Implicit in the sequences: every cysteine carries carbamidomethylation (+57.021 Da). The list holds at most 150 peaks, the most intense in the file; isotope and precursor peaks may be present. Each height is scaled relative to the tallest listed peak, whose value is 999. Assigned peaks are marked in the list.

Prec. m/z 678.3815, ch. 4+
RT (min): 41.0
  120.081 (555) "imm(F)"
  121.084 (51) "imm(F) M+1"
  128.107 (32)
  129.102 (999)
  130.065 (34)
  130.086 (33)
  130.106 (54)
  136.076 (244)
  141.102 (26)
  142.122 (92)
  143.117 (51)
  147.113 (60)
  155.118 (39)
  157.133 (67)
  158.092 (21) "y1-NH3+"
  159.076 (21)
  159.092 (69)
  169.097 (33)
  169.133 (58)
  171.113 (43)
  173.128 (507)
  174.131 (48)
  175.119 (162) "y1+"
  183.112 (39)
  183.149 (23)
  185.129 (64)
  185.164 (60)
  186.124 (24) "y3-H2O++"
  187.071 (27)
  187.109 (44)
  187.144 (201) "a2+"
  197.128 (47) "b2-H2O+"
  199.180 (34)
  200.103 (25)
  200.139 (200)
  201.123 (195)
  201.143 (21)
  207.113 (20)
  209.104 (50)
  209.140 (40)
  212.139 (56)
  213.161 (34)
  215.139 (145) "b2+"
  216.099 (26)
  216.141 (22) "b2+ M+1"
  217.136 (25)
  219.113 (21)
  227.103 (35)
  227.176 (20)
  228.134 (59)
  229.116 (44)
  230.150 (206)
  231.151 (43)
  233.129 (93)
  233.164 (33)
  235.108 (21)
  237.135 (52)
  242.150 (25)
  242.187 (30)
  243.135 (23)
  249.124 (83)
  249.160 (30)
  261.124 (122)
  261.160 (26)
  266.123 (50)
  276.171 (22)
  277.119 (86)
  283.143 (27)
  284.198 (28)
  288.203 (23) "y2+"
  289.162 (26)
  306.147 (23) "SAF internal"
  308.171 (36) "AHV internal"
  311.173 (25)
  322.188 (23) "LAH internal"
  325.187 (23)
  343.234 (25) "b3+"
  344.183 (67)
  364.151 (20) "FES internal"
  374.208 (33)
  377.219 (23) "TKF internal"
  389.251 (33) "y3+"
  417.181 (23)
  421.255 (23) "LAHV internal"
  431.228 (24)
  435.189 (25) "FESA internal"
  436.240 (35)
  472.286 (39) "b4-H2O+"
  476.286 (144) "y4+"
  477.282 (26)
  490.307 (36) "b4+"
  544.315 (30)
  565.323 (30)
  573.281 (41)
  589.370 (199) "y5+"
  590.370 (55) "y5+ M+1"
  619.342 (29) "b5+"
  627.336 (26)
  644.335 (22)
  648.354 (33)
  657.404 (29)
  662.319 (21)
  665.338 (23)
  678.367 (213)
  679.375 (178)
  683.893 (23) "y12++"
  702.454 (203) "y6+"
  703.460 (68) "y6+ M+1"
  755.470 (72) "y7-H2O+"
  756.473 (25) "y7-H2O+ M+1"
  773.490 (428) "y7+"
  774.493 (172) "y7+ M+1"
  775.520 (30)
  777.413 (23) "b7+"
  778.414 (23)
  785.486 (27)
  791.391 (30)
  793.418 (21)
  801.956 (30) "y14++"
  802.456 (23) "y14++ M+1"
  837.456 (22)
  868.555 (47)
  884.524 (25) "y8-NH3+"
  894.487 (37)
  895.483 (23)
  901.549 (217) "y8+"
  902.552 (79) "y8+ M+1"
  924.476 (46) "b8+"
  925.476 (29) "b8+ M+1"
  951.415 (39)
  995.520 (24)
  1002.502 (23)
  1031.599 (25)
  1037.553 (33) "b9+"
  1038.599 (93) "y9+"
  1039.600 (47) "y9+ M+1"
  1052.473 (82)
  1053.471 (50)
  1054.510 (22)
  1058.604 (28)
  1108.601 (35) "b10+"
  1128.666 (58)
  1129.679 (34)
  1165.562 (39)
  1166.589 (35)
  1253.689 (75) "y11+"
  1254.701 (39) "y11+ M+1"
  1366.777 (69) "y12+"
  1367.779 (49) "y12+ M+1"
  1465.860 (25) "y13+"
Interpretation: ITKFESAFLAHVLSQHQALLSTIR (firm)
Modified residues: none; Monoisotopic mass: 2709.4966 Da; Mass error: +0.1 ppm; Bonds covered: 20 of 23; Precursor neutral mass: 2709.497 Da; Residues whose order the peaks leave open: I1-T2, S6-A7, S14-Q15

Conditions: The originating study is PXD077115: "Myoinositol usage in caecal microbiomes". The sample comes from Gallus gallus. The digest was prepared with trypsin. Spectra from Q Exactive HF, fragmentation method HCD.